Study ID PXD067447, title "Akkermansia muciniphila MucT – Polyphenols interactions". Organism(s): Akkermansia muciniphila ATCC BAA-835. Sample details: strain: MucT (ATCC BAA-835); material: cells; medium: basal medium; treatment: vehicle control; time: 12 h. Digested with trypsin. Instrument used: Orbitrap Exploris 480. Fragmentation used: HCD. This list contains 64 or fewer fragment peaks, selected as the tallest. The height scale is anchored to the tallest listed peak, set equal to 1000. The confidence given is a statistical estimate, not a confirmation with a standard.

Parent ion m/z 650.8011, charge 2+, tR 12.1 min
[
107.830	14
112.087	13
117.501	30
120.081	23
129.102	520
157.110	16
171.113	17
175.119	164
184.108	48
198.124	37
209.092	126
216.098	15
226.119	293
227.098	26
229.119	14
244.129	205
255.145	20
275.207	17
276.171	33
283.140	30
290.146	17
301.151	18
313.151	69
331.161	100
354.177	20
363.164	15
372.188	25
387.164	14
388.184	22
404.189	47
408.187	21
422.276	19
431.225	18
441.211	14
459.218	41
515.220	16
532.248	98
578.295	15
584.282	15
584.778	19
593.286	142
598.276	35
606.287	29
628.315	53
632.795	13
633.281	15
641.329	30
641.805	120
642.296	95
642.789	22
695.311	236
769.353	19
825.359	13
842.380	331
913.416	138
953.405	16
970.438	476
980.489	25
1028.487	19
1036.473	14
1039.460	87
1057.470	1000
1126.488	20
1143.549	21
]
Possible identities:
1) DKSGAFYQNDR [secure, 99%]
Modified residues: none; Chemical formula: C55H81N17O20; Theoretical neutral mass: 1299.5844 Da; Matched intensity: 71%; Bonds covered: 10 of 10; Observed mass: 1299.588 Da
Fragment matches:
m/z 112.087: immonium R-NH3
m/z 120.081: immonium F
m/z 157.110: y1-H2O
m/z 175.119: y1
m/z 216.098: int(SGA)
m/z 226.119: b2-H2O
m/z 244.129: b2
m/z 290.146: y2
m/z 313.151: b3-H2O
m/z 331.161: b3
m/z 363.164: int(SGAF)
m/z 387.164: y3-NH3
m/z 388.184: b4
m/z 404.189: y3
m/z 431.225: a5
m/z 441.211: b5-H2O
m/z 459.218: b5
m/z 515.220: y4-NH3
m/z 532.248: y4
m/z 578.295: a6
m/z 584.282: y10-H2O^2
m/z 584.778: y10-NH3^2
m/z 593.286: y10^2
m/z 606.287: b6
m/z 695.311: y5
m/z 769.353: b7
m/z 825.359: y6-NH3
m/z 842.380: y6
m/z 913.416: y7
m/z 953.405: y8-NH3
m/z 970.438: y8
m/z 1039.460: y9-H2O
m/z 1057.470: y9
m/z 1126.488: b10